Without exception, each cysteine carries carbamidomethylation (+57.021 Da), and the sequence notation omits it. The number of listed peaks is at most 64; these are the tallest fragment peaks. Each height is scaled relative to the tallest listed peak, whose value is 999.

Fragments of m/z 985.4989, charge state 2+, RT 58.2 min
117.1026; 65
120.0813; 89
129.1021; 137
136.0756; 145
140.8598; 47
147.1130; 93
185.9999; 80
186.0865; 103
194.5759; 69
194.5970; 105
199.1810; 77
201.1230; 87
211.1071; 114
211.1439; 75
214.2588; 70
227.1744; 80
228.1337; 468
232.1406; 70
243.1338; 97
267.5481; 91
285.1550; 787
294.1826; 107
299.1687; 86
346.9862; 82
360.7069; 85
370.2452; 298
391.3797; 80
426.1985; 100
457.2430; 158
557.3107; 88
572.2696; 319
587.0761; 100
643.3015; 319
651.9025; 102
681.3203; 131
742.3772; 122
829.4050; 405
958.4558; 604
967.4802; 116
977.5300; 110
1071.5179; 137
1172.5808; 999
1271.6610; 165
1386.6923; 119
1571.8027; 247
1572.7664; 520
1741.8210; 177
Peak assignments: 1172.5808 is y10 | 285.1550 is b3 | 958.4558 is y8 | 228.1337 is b2 | 829.4050 is y7 | 572.2696 is y4 | 643.3015 is y5 | 1271.6610 is y11 | 457.2430 is y3 | 136.0756 is imm Y | 129.1021 is y1-18 | 1071.5179 is y9 | 681.3203 is b7-17 | 742.3772 is y6 | 211.1071 is b2-17 | 294.1826 is y2 | 186.0865 is internal QG | 243.1338 is internal IE | 147.1130 is y1 | 120.0813 is imm F | 201.1230 is internal VT | 299.1687 is internal QGL
Top hit: VQGLGENVTIESVADYFK isolated at M+1, 90%
Modifications: none; Intensity explained: 65%; Cleavages seen: 13 of 17; Source protein: RNA-binding protein FUS (FUS, P35637); Residues: 289-306; Order taken from the database: V1-Q2, L4-N7

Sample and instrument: The sample was obtained from Homo sapiens. Note that fragmentation was by HCD.